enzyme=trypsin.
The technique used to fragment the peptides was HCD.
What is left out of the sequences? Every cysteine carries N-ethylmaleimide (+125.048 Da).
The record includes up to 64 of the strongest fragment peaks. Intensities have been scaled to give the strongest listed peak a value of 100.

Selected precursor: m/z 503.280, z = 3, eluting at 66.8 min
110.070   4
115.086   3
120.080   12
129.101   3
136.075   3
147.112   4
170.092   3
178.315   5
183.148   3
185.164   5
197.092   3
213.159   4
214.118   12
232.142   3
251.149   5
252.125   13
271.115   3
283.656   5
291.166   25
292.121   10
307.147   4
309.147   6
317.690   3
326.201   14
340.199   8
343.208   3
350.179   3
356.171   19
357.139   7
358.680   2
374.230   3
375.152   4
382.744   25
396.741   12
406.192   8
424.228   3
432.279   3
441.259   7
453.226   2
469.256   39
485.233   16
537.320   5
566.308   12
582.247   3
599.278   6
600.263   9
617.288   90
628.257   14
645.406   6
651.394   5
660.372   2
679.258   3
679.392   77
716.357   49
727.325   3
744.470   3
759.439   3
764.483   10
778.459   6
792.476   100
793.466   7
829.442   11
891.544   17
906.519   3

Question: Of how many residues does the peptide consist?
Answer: A total of 14 residues.

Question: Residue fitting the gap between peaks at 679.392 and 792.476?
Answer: A residue mass of 113.084, that of leucine or isoleucine (L/I), matches the observed gap of 113.084.

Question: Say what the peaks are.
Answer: 110.070 is immonium H, 120.080 is immonium F, 129.101 is y(1)-18, 147.112 is y(1), 185.164 is int LV-28, 213.159 is int LV, 214.118 is int VN, 251.149 is int HL, 252.125 is y(5)^2+, 283.656 is b(5)^2+, 291.166 is y(3), 309.147 is y(6)^2+, 340.199 is b(6)^2+, 356.171 is b(3), 357.139 is int PDGS, 358.680 is y(7)^2+, 396.741 is b(7)^2+, 406.192 is y(4), 441.259 is a(4), 469.256 is b(4), 485.233 is y(5)-18, 566.308 is b(5), 599.278 is y(6)-18, 600.263 is y(6)-17, 617.288 is y(6), 651.394 is a(6), 679.392 is b(6), 716.357 is y(7), 764.483 is a(7), 792.476 is b(7), 829.442 is y(8), 891.544 is b(8)

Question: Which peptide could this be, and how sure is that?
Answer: FAHLPLLVNPDGSK (prob. 0.99)

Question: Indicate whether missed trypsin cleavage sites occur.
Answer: The peptide contains none.